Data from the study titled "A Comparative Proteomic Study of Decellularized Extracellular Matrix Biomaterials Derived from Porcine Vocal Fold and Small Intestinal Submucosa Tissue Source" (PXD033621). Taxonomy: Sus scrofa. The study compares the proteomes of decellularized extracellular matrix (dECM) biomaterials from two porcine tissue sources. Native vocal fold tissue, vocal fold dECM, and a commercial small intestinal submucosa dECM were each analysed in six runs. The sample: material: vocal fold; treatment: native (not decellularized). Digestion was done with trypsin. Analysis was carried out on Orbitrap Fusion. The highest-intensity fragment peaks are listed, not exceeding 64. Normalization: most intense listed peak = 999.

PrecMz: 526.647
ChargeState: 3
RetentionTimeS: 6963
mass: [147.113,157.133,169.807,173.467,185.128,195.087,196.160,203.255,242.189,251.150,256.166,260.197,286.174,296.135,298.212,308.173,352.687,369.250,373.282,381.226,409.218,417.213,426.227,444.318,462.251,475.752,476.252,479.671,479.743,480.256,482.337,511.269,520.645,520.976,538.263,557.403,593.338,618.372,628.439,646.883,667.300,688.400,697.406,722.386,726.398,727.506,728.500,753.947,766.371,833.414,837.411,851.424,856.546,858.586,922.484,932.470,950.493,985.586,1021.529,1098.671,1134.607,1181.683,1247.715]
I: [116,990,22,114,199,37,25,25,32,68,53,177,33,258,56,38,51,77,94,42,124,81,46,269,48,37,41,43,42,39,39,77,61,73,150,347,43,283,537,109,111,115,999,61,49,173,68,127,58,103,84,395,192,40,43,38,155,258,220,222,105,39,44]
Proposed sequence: ALTGHLEEVALALLK
Chance of being right: 99%
Also possible: nothing close
PTMs: none
Bonds covered: 14 of 14
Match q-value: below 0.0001
Observed mass: 1576.919 Da
Order taken from the database: none
Ions assigned: y13++ = 697.406, a2 = 157.133, y6 = 628.439, b8 = 851.424, y5 = 557.403, y11++ = 618.372, y4 = 444.318, internal-TGH = 296.135, y9 = 985.586, y10 = 1098.671, b10 = 1021.529, b2 = 185.128, y8 = 856.546, y2 = 260.197, y7 = 727.506, b9 = 950.493, y14++ = 753.947, internal-LTGH = 409.218, y1 = 147.113, y13-H2O++ = 688.400, y12++ = 646.883, b11 = 1134.607, b8-H2O = 833.414, y3 = 373.282, b8-H2O++ = 417.213, b10++ = 511.269, internal-ALAL = 369.250, parent-NH3+++ = 520.976, internal-HL = 251.150, parent-H2O+++ = 520.645, b7 = 722.386, internal-LAL = 298.212, internal-ALA = 256.166, b7-H2O++ = 352.687, b6 = 593.338, b9++ isotope = 476.252, b5 = 480.256, internal-GHL = 308.173, b9++ = 475.752, internal-GH = 195.087, b3 = 286.174